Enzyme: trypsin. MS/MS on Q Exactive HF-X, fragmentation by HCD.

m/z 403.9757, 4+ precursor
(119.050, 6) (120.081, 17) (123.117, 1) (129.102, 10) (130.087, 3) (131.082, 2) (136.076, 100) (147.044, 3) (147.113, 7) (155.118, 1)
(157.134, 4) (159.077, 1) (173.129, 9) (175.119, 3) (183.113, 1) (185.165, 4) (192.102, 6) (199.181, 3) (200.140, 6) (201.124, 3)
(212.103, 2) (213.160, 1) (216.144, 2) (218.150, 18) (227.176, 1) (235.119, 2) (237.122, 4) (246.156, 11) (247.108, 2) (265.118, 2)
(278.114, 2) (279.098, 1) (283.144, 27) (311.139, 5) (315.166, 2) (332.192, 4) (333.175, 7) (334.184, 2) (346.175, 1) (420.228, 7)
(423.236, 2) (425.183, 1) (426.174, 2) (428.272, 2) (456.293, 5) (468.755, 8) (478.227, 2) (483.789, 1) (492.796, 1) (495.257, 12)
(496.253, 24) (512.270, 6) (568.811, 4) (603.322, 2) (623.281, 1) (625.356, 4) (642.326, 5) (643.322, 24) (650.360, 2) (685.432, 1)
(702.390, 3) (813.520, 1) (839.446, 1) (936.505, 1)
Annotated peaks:
136.076: immonium Y
246.156: y2
468.755: y8++
420.228: y7++
512.270: y9++
237.122: a2
568.811: y10++
625.356: y11++
702.390: y6
175.119: y1
603.322: y5
315.166: int. KDA
265.118: b2
247.108: b2-H2O
936.505: y8
839.446: y7
346.175: b3-H2O
Assignment: YTVLISPHVNKDAR
Conf.: very high
Elemental formula: C72H117N21O21
Calculated mass: 1611.8733 Da
Error: +0.3 ppm